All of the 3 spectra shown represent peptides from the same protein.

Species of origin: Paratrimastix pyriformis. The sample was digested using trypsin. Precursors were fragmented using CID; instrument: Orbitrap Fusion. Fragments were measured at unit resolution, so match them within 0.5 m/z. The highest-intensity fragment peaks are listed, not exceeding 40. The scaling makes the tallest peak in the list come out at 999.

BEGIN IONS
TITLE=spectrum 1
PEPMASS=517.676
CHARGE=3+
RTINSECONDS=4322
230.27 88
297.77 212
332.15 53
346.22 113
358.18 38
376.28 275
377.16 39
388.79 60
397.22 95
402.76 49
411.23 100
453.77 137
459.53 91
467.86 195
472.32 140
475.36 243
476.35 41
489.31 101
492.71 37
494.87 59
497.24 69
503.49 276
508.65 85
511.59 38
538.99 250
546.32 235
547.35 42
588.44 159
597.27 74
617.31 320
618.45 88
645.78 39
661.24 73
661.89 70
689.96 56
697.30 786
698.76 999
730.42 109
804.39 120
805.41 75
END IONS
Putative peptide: (+229.16)-QRPPLIAAVK(+229.16) - 99%
Fragment matches: 376.28 is y1 | 475.36 is y2 | 546.32 is y3 | 617.31 is y4 | 730.42 is y5 | 597.27 is y9^2 | 411.23 is b5^2 | 467.86 is b6^2 | 503.49 is b7^2 | 538.99 is b8^2 | 588.44 is b9^2 | 497.24 is b2-NH3 | 377.16 is y1 M+1 | 476.35 is y2 M+1 | 547.35 is y3 M+1 | 618.45 is y4 M+1

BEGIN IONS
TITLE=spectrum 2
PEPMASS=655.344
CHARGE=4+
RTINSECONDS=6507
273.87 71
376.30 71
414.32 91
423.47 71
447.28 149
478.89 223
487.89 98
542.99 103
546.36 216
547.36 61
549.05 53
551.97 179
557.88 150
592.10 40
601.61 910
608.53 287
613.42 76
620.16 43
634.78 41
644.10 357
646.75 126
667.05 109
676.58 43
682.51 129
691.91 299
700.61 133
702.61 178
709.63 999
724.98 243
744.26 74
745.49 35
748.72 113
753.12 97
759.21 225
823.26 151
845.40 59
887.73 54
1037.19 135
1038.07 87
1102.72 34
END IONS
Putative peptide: (+229.16)-AIAQMTEQVMATC(+57.02)DHGVVAK(+229.16) - 99%
Fragment matches: 376.30 is y1 | 447.28 is y2 | 546.36 is y3 | 273.87 is y3^2 | 557.88 is y8^2 | 608.53 is y9^2 | 644.10 is y10^2 | 709.63 is y11^2 | 759.21 is y12^2 | 823.26 is y13^2 | 887.73 is y14^2 | 592.10 is y14^3 | 414.32 is b2 | 613.42 is b4 | 845.40 is b6 | 487.89 is b7^2 | 1102.72 is b8 | 551.97 is b8^2 | 601.61 is b9^2 | 667.05 is b10^2 | 753.12 is b12^2 | 1037.19 is b17^2 | 634.78 is y10-H2O^2 | 702.61 is y5 or b11^2 | 547.36 is y3 M+1

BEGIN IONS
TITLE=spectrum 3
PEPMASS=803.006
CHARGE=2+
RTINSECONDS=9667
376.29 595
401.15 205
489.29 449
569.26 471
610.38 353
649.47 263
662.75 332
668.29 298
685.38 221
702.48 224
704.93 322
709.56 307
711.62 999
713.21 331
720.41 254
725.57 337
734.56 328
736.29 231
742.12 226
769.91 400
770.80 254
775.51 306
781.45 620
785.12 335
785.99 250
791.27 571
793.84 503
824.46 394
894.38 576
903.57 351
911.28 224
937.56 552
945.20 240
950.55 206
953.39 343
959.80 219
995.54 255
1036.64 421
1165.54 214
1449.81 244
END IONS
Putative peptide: (+229.16)-PLEVLLTSFK(+229.16) - 99%
Fragment matches: 376.29 is y1 | 610.38 is y3 | 824.46 is y5 | 937.56 is y6 | 1036.64 is y7 | 1165.54 is y8 | 569.26 is b3 | 668.29 is b4 | 781.45 is b5 | 995.54 is b7 | 793.84 is p-H2O^2

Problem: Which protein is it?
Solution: Centromere/microtubule-binding protein cbf5 (PAPYR_3224, A0ABQ8UN45).

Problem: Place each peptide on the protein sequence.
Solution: QRPPLIAAVK (160-169), PLEVLLTSFK (266-275), AIAQMTEQVMATCDHGVVAK (324-343).

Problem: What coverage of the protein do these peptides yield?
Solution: Sequence coverage: 40/849 residues, 5%.